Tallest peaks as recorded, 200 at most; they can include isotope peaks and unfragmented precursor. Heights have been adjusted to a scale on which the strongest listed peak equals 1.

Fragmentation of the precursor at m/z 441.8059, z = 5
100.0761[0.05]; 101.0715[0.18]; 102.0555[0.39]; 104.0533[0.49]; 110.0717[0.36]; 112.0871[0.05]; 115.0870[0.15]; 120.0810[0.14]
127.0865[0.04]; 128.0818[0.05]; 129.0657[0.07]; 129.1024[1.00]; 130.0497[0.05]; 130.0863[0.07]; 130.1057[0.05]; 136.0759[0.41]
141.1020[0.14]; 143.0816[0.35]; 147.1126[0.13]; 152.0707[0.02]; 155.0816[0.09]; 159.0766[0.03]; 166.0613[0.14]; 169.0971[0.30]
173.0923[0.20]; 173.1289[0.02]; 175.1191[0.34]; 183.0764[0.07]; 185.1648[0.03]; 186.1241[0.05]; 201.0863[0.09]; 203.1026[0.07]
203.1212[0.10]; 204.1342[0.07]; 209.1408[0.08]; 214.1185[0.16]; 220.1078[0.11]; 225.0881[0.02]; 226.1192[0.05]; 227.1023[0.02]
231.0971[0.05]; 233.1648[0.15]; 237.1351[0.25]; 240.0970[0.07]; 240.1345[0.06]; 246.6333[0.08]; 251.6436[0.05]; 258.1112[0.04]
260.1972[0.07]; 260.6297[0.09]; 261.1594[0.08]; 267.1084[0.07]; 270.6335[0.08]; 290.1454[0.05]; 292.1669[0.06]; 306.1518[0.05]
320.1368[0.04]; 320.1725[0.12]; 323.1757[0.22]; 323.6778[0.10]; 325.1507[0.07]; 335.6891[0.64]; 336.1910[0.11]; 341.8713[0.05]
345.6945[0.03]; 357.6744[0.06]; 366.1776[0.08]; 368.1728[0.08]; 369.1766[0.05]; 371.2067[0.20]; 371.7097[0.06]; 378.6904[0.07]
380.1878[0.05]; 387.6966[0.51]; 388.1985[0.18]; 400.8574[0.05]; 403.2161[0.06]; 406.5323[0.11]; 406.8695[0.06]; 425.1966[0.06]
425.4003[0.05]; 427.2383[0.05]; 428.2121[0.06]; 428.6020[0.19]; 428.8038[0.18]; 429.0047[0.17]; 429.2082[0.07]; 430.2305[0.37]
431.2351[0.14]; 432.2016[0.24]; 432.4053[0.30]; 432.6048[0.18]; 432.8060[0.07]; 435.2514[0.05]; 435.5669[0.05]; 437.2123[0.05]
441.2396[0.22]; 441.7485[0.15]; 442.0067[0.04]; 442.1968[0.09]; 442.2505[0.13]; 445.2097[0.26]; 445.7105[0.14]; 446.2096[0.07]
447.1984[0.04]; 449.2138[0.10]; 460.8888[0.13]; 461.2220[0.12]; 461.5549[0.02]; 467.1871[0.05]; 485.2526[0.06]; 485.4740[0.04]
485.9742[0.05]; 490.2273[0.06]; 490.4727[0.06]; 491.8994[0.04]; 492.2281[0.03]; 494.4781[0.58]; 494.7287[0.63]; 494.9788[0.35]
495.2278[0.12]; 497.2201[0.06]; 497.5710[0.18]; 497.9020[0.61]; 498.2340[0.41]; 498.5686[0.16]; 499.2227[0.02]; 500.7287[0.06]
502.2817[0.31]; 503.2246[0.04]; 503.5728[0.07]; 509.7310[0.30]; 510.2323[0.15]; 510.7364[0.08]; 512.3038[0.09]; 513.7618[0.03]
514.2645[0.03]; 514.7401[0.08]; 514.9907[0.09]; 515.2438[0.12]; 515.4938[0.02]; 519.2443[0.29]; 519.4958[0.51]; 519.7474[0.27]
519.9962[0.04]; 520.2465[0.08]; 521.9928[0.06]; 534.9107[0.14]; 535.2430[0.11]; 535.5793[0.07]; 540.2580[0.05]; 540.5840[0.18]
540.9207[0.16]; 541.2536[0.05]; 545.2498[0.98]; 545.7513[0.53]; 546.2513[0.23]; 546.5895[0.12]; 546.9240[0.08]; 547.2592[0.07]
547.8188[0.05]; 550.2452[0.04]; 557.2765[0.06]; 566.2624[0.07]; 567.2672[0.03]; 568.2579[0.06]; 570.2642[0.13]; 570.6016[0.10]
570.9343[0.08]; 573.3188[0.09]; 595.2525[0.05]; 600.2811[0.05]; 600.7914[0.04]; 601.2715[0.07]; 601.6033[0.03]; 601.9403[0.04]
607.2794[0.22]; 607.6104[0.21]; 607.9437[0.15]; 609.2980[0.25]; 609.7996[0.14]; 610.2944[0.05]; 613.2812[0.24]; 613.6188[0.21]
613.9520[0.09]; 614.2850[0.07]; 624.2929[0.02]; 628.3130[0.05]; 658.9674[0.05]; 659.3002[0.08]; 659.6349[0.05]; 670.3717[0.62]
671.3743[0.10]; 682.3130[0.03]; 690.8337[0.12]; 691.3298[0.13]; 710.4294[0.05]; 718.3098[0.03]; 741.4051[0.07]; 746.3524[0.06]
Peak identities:
* 175.1191 = y1 +R
* 290.1454 = y2 +D
* 323.1757 = y5++ +AQR
* 387.6966 = y6++ +E
* 445.2097 = y7++ +D
* 509.7310 = y8++ +E
* 545.2498 = y9++ +A
* 609.2980 = y10++ +K
* 406.5323 = y10+++
* 690.8337 = y11++ +Y
* 460.8888 = y11+++
* 503.5728 = y12+++ +Q
* 570.2642 = y14+++ +AE
* 613.2812 = y15+++ +E
* 658.9674 = y16+++ +H
* 368.1728 = b3 +MVH
* 497.2201 = b4 +E
* 568.2579 = b5 +A
* 557.2765 = y4-NH3
* 628.3130 = y5-NH3
* 378.6904 = y6-H2O++
* 500.7287 = y8-H2O++
* 600.7914 = y10-NH3++
* 682.3130 = y11-NH3++
* 746.3524 = y12-NH3++
* 550.2452 = b5-H2O
* 203.1212 = a2
* 540.2580 = a5
* 366.1776 = internal-VHE
* 437.2123 = internal-VHEA
* 467.1871 = internal-HEAE
* 101.0715 = imm(Q)
* 102.0555 = imm(E)
* 104.0533 = imm(M)
* 110.0717 = imm(H)
* 112.0871 = imm(R-NH3)
* 136.0759 = imm(Y)
* 323.6778 = y5++ isotope
* 369.1766 = b3 isotope
* 388.1985 = y6++ isotope
* 406.8695 = y10+++ isotope
* 445.7105 = y7++ isotope
* 446.2096 = y7++ 2nd isotope
* 461.2220 = y11+++ isotope
* 461.5549 = y11+++ 2nd isotope
* 510.2323 = y8++ isotope
* 510.7364 = y8++ 2nd isotope
* 545.7513 = y9++ isotope
* 546.2513 = y9++ 2nd isotope
* 570.6016 = y14+++ isotope
* 570.9343 = y14+++ 2nd isotope
* 609.7996 = y10++ isotope
* 613.6188 = y15+++ isotope
* 613.9520 = y15+++ 2nd isotope
* 614.2850 = y15+++ 3rd isotope
* 659.3002 = y16+++ isotope
* 659.6349 = y16+++ 2nd isotope
* 691.3298 = y11++ isotope
Ranking: {"MVHEAEQYKAEDEAQRDR": "99%"}
Elemental formula: C90H141N29O34S | Calculated monoisotopic mass: 2203.9916 Da | From protein: Heat shock 70 kDa protein 6 (HSPA6, P17066) | Location: 520-537 | Taxon: Homo sapiens

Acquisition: Taxonomy: Homo sapiens. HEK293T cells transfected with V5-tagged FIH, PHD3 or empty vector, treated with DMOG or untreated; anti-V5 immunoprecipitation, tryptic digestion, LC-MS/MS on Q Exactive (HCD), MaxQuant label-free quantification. Conditions of this sample: strain: HEK293T; medium: DMEM with 10% fetal calf serum and 2 mM glutamine; method: Q Exactive, HCD, label-free. The protein sample was treated with trypsin for digestion. The technique used to fragment the peptides was HCD.